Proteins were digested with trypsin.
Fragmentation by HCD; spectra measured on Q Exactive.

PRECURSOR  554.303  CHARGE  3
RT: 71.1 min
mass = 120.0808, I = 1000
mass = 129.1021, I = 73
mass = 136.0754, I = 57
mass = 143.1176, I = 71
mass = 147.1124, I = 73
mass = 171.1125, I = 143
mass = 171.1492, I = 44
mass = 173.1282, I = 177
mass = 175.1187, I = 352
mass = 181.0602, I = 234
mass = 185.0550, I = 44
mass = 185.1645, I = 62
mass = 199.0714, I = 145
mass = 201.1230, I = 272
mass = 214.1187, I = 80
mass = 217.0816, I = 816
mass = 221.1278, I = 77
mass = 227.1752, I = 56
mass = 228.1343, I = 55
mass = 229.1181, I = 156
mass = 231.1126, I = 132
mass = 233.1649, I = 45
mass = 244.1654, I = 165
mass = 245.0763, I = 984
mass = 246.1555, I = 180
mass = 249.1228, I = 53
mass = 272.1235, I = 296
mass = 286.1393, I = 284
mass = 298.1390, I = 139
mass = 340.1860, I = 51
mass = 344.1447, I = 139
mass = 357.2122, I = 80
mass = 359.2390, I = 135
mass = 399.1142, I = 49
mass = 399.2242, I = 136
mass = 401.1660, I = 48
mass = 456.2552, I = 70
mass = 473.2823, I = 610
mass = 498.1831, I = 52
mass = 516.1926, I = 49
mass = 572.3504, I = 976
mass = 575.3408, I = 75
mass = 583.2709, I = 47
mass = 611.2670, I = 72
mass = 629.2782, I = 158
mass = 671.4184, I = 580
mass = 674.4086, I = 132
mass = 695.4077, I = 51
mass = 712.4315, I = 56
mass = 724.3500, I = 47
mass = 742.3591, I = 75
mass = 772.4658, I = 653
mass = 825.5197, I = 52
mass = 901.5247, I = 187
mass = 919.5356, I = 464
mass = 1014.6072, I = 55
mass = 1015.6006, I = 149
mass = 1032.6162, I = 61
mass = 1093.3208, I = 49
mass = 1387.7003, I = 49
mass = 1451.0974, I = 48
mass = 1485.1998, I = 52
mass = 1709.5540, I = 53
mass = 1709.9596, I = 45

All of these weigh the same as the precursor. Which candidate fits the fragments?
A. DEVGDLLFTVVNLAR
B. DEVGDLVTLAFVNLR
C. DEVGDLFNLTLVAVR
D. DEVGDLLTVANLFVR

The answer is A. Matching b and y ions: 15 for A, 7 for B, 8 for C and 10 for D.

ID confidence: 99%
Fragment assignments: 120.08 [imm(F)], 245.08 [b2+], 572.35 [y5+], 217.08 [a2+], 772.47 [y7+], 473.28 [y4+], 671.42 [y6+], 919.54 [y8+], 175.12 [y1+], 272.12 [int. VGD], 286.14 [int. EVG], 201.12 [int. TV], 901.52 [y8-H2O+], 246.16 [y2+], 173.13 [int. TV-CO], 629.28 [b6+], 229.12 [int. EV], 1015.60 [y9-NH3+], 344.14 [b3+], 399.22 [int. GDLL], 359.24 [y3+], 231.11 [int. FT-H2O], 214.12 [int. VN], 221.13 [int. FT-CO], 742.36 [b7+], 611.27 [b6-H2O+], 456.26 [y4-NH3+], 1032.62 [y9+], 227.18 [int. LL], 1014.61 [y9-H2O+], 228.13 [int. NL], 249.12 [int. FT], 498.18 [b5-H2O+], 516.19 [b5+], 401.17 [b4+], 724.35 [b7-H2O+]